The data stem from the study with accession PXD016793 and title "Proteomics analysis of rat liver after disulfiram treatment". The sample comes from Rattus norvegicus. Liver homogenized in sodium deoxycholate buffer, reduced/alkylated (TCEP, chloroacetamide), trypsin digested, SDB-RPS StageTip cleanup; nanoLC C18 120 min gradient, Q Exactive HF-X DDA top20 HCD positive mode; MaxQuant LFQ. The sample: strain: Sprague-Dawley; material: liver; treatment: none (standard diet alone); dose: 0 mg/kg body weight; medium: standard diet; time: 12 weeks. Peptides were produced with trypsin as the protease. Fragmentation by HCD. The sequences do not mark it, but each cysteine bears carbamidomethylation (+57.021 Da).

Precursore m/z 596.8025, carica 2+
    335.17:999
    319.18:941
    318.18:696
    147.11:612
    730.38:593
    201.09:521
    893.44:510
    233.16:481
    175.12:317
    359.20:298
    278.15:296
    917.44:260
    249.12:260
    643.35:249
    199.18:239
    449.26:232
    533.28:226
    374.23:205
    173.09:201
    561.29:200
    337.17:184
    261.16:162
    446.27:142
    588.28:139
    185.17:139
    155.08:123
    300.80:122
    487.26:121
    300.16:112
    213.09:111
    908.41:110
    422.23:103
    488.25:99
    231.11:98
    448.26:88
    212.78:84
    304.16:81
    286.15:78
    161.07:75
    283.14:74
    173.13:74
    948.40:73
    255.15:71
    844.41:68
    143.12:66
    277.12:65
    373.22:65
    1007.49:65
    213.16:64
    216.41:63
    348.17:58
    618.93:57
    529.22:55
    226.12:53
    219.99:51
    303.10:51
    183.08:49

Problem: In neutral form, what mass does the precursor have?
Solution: The value is 1191.590 Da, the product of (m/z − 1.00728) and 2.

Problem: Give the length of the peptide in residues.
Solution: 11 amino acid residues.

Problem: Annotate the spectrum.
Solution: 730.38 -> y7, 201.09 -> b2, 893.44 -> y8, 175.12 -> y1, 359.20 -> y3, 643.35 -> y6, 173.09 -> a2, 487.26 -> y4, 300.16 -> b3, 488.25 -> y9-NH3 2+, 255.15 -> y2-NH3, 183.08 -> b2-H2O

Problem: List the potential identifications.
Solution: EAVYSGVQSPR
Estimated probability: 0.99

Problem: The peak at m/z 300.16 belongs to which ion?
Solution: The signal at m/z 300.16 corresponds to b3, namely the first 3 residues (EAV), charge 1+.

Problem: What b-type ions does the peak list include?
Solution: b2 and b3.

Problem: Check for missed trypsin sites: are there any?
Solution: It has none.